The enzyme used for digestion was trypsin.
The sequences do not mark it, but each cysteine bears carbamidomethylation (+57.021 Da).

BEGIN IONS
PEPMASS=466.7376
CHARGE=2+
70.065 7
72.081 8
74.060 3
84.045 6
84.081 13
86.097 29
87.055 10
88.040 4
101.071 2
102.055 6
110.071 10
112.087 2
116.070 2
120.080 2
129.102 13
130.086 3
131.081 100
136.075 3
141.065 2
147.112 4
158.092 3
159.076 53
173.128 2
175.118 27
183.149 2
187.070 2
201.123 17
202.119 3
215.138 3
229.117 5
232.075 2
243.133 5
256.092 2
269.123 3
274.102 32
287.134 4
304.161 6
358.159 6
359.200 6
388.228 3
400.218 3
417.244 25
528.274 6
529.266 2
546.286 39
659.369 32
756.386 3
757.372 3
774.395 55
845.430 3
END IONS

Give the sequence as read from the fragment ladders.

The precursor appears at m/z 466.7376 with charge 2+; its neutral mass is 931.461 Da.

y ladder (C-terminus first), start = water + proton (19.018):
y1 175.118: +156.100 = R
y2 304.161: +129.043 = E
y3 417.244: +113.083 = L/I
y4 546.286: +129.042 = E
y5 659.369: +113.083 = L/I
y6 774.395: +115.026 = D
y7 845.430: +71.035 = A
Subtract the last y ion from the whole peptide (MH+): 87.04 = S

Reading from the N-terminal end, the b series starts at a proton (1.007):
b2 159.076: +158.069 = a gap that fits A + S, or G + T (order open)
b3 274.102: +115.026 = D

The peptide assignment is SADLELER, for which the calculated mass is 931.461 Da. Telling L from I takes more than these masses.

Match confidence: very strong
Assignments:
- 84.05: imm. E-H2O
- 86.10: imm. L/I
- 88.04: imm. D
- 102.06: imm. E
- 112.09: imm. R-NH3
- 131.08: a2
- 141.07: b2-H2O
- 158.09: y1-NH3
- 159.08: b2
- 175.12: y1
- 187.07: int. AD
- 201.12: int. DL-CO
- 215.14: int. LE-CO
- 229.12: int. DL
- 243.13: int. LE
- 256.09: b3-H2O
- 274.10: b3
- 287.13: y2-NH3
- 304.16: y2
- 358.16: int. DLE
- 400.22: y3-NH3
- 417.24: y3
- 528.27: y4-H2O
- 546.29: y4
- 659.37: y5
- 756.39: y6-H2O
- 757.37: y6-NH3
- 774.40: y6
- 845.43: y7